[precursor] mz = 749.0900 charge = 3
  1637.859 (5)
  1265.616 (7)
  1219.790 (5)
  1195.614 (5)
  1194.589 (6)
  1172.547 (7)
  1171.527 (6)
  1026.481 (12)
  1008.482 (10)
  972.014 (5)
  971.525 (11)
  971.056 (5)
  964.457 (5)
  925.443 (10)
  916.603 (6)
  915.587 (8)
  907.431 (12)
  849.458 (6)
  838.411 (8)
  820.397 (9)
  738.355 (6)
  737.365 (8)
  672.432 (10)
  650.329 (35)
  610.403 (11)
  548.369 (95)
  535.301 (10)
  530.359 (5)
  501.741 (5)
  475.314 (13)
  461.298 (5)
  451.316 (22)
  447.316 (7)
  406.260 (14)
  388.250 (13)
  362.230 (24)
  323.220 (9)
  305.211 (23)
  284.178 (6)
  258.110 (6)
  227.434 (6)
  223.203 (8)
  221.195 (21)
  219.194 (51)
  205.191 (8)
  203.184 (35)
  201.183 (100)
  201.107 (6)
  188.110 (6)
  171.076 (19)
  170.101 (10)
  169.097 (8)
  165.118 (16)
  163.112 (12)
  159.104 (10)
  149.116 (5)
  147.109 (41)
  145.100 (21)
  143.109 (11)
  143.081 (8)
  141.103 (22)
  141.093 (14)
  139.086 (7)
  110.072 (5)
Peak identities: 451.316 is y1, 548.369 is y2, 1219.790 is y6, 610.403 is y6(2+), 406.260 is b1, 535.301 is b2, 650.329 is b3, 737.365 is b4, 838.411 is b5, 925.443 is b6, 1026.481 is b7, 1194.589 is b9, 1265.616 is b10, 849.458 is b11(2+), 530.359 is y2-18, 820.397 is b5-18, 907.431 is b6-18, 1008.482 is b7-18, 672.432 is internal PAAK[iTRAQ8plex], 305.211 is whole tag
Putative IDs:
1) [iTRAQ8plex]-TEN[Deamidated]STSTPAAK[iTRAQ8plex]PK[iTRAQ8plex] (90%)
Chemical formula: C76[13C]21H165N24[15N]3O32; Precursor error: -11.0 ppm; Cleavages seen: 11 of 12; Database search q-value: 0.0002

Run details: Source organism: Capra hircus. Experimental condition: strain: Anhui white goat; material: ovary; itraq mix: prepubertal and pubertal ovaries. The peptides come from proteins digested with trypsin. What were the spectra measured on? Q Exactive HF.